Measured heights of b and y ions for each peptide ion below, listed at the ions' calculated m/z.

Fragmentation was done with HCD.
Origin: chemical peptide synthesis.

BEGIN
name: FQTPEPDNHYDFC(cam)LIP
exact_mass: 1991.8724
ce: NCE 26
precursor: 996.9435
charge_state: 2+
#m/z,intensidad,asignación
116.071,8,y1
229.155,15,y2
276.134,40,b2
377.182,22,b3
815.357,5,b7
826.328,35,b13^2+
882.870,100,b14^2+
939.412,35,b15^2+
1344.549,7,b11
1491.618,10,b12
1616.705,10,y13
1651.648,7,b13
1717.753,5,y14
1764.732,18,b14
1877.816,6,b15
END

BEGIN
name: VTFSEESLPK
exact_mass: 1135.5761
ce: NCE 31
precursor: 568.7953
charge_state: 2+
#m/z,intensidad,asignación
147.113,31,y1
201.123,66,b2
244.166,51,y2
357.250,5,y3
395.203,2,y7^2+
444.282,8,y4
468.737,19,y8^2+
519.261,8,y9^2+
573.324,12,y5
693.309,5,b6
702.367,20,y6
789.399,68,y7
936.467,100,y8
1037.515,26,y9
END

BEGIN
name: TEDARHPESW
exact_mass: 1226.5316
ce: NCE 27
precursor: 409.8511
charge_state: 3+
#m/z,intensidad,asignación
205.097,50,y1
231.098,38,b2
287.135,1,b5^2+
292.129,52,y2
346.124,12,b3
355.664,20,b6^2+
404.191,22,b7^2+
406.196,2,y6^2+
421.172,2,y3
441.714,18,y7^2+
468.712,90,b8^2+
499.228,45,y8^2+
512.228,61,b9^2+
518.225,26,y4
563.749,47,y9^2+
573.263,26,b5
655.283,2,y5
710.322,100,b6
807.374,3,b7
811.385,5,y6
997.449,1,y8
END

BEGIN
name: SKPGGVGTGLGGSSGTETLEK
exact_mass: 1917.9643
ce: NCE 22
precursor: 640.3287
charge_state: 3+
#m/z,intensidad,asignación
147.113,19,y1
216.134,17,b2
276.155,13,y2
342.687,4,b8^2+
360.692,3,y6^2+
371.198,14,b9^2+
389.239,8,y3
427.230,4,b5
427.740,44,b10^2+
432.719,25,y8^2+
456.251,23,b11^2+
476.235,27,y9^2+
484.762,19,b12^2+
490.287,20,y4
504.746,16,y10^2+
526.298,18,b6
528.278,39,b13^2+
533.257,59,y11^2+
571.794,35,b14^2+
583.320,12,b7
589.799,24,y12^2+
600.304,14,b15^2+
618.309,20,y13^2+
619.330,21,y5
650.828,4,b16^2+
668.833,7,y14^2+
684.367,14,b8
697.344,22,y15^2+
715.350,4,b17^2+
720.377,34,y6
741.389,42,b9
765.873,7,b18^2+
777.399,100,y7
852.426,21,y19^2+
854.473,58,b10
864.431,86,y8
886.937,12,b20^2+
911.495,21,b11
951.463,35,y9
968.516,14,b12
1008.484,49,y10
1055.548,9,b13
1065.506,100,y11
END

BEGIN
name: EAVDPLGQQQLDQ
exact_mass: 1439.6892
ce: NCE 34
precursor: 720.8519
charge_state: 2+
#m/z,intensidad,asignación
147.076,100,y1
201.087,46,b2
262.103,97,y2
300.155,9,b3
375.187,12,y3
415.182,19,b4
503.246,8,y4
512.235,13,b5
625.319,17,b6
631.305,5,y5
682.341,9,b7
810.399,16,b8
816.385,2,y7
938.458,9,b9
1026.521,8,y9
1066.516,7,b10
1179.600,2,b11
END

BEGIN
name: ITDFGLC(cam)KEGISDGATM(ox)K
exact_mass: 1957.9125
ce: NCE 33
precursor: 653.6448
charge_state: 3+
#m/z,intensidad,asignación
147.113,27,y1
215.139,84,b2
294.148,43,y2
330.166,53,b3
395.196,41,y3
466.233,4,y4
523.254,85,y5
534.256,20,b5
561.268,3,b10^2+
576.782,11,y11^2+
638.281,37,y6
647.340,12,b6
656.797,45,y12^2+
661.326,84,b12^2+
713.339,16,y13^2+
725.313,100,y7
741.850,62,y14^2+
807.371,5,b7
815.384,74,y15^2+
833.393,4,b16^2+
838.398,10,y8
872.898,87,y16^2+
895.419,60,y9
923.422,83,y17^2+
935.466,4,b8
1024.462,36,y10
1121.530,31,b10
1152.557,21,y11
1312.587,18,y12
END

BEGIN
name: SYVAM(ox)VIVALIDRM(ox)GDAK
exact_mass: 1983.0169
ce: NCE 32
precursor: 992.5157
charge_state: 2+
#m/z,intensidad,asignación
147.113,21,y1
218.150,100,y2
251.103,95,b2
350.171,77,b3
421.208,56,b4
568.244,71,b5
667.312,70,b6
693.335,69,y6
782.415,37,y14^2+
808.362,38,y7
817.934,61,y15^2+
867.468,14,y16^2+
879.464,15,b8
921.446,56,y8
950.502,19,b9
1034.530,58,y9
1105.567,91,y10
1204.635,88,y11
1317.719,72,y12
1416.788,17,y13
END

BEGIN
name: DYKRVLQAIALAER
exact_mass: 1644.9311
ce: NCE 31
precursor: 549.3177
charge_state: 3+
#m/z,intensidad,asignación
175.119,9,y1
244.645,2,y4^2+
279.098,4,b2
280.164,2,y5^2+
282.150,1,b4^2+
304.162,3,y2
331.685,1,b5^2+
336.706,3,y6^2+
372.224,1,y7^2+
375.199,23,y3
388.227,4,b6^2+
436.253,1,y8^2+
452.256,6,b7^2+
487.775,27,b8^2+
488.283,49,y4
492.795,1,y9^2+
544.317,18,b9^2+
559.320,100,y5
563.294,2,b4
579.835,6,b10^2+
620.380,7,y11^2+
636.377,1,b11^2+
662.362,2,b5
671.896,1,b12^2+
672.404,21,y6
684.428,20,y12^2+
736.417,1,b13^2+
743.441,20,y7
765.959,1,y13^2+
775.446,3,b6
871.500,5,y8
903.505,3,b7
974.542,9,b8
984.584,1,y9
1087.626,2,b9
1158.663,1,b10
END

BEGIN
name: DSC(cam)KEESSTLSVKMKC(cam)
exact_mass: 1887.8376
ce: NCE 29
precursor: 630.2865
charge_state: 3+
#m/z,intensidad,asignación
179.048,100,y1
203.066,7,b2
283.643,4,y4^2+
307.143,18,y2
333.177,6,y5^2+
363.097,6,b3
375.142,3,b6^2+
376.693,22,y6^2+
418.658,3,b7^2+
433.235,18,y7^2+
438.184,21,y3
483.759,10,y8^2+
491.192,3,b4
512.698,1,b9^2+
527.275,7,y9^2+
566.279,34,y4
570.791,8,y10^2+
612.756,5,b11^2+
620.234,8,b5
635.312,8,y11^2+
665.347,22,y5
699.834,15,y12^2+
726.338,2,b13^2+
749.277,10,b6
752.379,67,y6
763.881,15,y13^2+
791.858,6,b14^2+
836.309,7,b7
843.897,5,y14^2+
855.906,16,b15^2+
865.463,16,y7
923.341,7,b8
966.511,6,y8
1024.389,11,b9
1053.543,2,y9
1137.473,2,b10
1140.575,2,y10
1323.573,2,b12
END

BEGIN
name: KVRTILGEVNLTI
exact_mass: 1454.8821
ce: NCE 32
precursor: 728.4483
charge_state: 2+
#m/z,intensidad,asignación
132.102,6,y1
228.171,1,b2
233.150,48,y2
346.234,3,y3
356.247,1,b6^2+
384.272,3,b3
384.758,1,b7^2+
449.279,22,b8^2+
460.277,1,y4
485.319,5,b4
498.814,31,b9^2+
555.835,100,b10^2+
559.345,1,y5
612.377,47,b11^2+
614.867,3,y11^2+
662.901,23,b12^2+
711.488,18,b6
745.409,1,y7
768.509,5,b7
897.552,29,b8
996.620,21,b9
1110.663,28,b10
1223.747,11,b11
1228.726,1,y11
1324.795,1,b12
1327.794,1,y12
END